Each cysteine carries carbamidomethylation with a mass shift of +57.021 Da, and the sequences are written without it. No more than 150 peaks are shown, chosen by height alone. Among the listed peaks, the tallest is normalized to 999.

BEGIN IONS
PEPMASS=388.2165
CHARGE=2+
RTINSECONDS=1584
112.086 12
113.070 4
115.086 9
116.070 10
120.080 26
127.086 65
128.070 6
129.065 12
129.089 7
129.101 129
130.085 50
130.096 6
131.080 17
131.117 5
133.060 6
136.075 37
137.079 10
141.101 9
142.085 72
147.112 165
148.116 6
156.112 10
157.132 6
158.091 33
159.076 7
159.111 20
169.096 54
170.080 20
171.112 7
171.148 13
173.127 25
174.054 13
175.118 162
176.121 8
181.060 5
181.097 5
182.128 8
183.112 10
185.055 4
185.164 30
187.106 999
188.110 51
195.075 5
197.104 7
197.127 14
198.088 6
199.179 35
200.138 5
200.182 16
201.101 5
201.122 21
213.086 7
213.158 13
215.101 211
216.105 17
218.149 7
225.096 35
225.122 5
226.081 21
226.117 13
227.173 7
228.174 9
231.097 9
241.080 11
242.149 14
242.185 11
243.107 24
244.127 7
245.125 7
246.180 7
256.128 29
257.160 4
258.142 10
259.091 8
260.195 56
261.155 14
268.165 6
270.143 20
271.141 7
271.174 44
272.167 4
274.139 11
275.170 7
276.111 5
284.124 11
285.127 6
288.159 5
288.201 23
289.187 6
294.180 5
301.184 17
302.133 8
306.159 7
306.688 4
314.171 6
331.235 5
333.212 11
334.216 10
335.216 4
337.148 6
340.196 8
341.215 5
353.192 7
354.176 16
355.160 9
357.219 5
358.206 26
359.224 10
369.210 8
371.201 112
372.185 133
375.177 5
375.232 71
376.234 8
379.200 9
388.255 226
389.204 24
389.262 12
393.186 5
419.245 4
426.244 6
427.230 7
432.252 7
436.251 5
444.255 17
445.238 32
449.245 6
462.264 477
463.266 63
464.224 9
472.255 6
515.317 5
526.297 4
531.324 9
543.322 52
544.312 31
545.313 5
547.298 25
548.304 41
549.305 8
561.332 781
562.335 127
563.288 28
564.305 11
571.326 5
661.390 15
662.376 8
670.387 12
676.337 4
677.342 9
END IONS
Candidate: DVVSSLR, 99%
Modified residues: none
Formula: C32H58N10O12
Matched intensity: 60%
Source protein: Suppressor of SWI4 1 homolog (PPAN, Q9NQ55)
Protein positions: 120-126
Observed mass: 774.418 Da
Residues whose order the peaks leave open: D1-V2
Identified fragments: 175.118 y1, 288.201 y2, 375.232 y3, 462.264 y4, 561.332 y5, 215.101 b2, 314.171 b3, 158.091 y1-NH3, 271.174 y2-NH3, 357.219 y3-H2O, 358.206 y3-NH3, 444.255 y4-H2O, 445.238 y4-NH3, 543.322 y5-H2O, 272.167 y5-H2O++, 187.106 a2, 173.127 internal-SL-CO, 183.112 internal-SL-H2O, 201.122 internal-SL, 256.128 internal-VSS-H2O, 274.139 internal-VSS, 112.086 imm R-NH3, 176.121 y1 isotope, 188.110 a2 isotope, 216.105 b2 isotope, 376.234 y3 isotope, 463.266 y4 isotope, 562.335 y5 isotope

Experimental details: The sample originates from Homo sapiens. Conditions of this sample: strain: A549; material: cell lysate immunoprecipitate; extract: anti-FLAG immunoprecipitation. Digest: trypsin. Data were collected with HCD fragmentation on Orbitrap Exploris 480.